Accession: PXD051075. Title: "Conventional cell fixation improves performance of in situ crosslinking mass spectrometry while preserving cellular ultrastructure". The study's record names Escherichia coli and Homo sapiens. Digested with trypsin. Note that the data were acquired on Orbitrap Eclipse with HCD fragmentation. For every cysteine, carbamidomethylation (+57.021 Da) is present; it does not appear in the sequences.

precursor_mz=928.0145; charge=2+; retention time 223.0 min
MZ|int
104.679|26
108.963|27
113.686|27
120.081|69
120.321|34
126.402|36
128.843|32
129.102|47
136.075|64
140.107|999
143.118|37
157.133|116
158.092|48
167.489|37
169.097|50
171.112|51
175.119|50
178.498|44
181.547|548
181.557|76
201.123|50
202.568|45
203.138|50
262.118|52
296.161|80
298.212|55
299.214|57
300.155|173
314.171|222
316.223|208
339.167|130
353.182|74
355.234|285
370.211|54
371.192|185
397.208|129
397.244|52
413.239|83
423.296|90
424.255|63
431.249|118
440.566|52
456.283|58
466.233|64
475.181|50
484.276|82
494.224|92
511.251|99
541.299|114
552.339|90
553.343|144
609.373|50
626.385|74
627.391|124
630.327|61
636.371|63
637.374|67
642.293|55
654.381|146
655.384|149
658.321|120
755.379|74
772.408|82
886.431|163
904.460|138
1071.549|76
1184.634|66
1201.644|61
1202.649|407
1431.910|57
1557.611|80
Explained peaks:
ion	m/z
y2 +K[Propionyl]L	316.22
y3 +D	431.25
y10	1201.64
b2 +GL	171.11
b3 +K[Propionyl]	355.23
b4 +E	484.28
b5 +G	541.30
b6 +I	654.38
y2-H2O	298.21
y3-H2O	413.24
b6-H2O	636.37
a2	143.12
a4	456.28
a6	626.39
F immonium	120.08
First choice: GLK[Propionyl]EGIPALDNFLDK[Propionyl]L
Confidence: 40%